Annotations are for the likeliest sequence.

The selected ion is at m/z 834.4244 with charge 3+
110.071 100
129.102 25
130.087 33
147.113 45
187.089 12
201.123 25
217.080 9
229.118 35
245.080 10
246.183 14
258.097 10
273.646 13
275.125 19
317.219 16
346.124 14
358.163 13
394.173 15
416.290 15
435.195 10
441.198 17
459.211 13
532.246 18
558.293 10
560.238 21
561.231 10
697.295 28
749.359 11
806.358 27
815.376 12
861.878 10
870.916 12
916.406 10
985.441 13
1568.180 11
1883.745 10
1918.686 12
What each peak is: 147.113 [y1], 246.183 [y2], 317.219 [y3], 416.290 [y4], 229.118 [b2], 358.163 [b3], 459.211 [b4], 129.102 [y1-H2O], 130.087 [y1-NH3], 441.198 [b4-H2O], 985.441 [b17-NH3(2+)], 201.123 [a2], 245.080 [int(DE)], 346.124 [int(DET)], 110.071 [imm H]
Rank 1: IDETIEEIREMQTHSSSVVAVK
Estimated confidence: highly likely, 90%
Lower-ranked matches: none
Modifications: none
Backbone bonds with an ion: 7 of 21
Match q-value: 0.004
Residues the ladder does not order: I1-D2, I5-V18

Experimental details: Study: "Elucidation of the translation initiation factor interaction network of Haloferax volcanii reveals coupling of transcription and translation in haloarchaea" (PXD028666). Source species: Haloferax volcanii. Conditions of this sample: material: cytoplasmic extract, nickel affinity eluate; extract: His6-tag co-affinity isolation, tryptic digest. The peptides result from digestion with trypsin. Which instrument and fragmentation? LTQ Orbitrap Velos and HCD.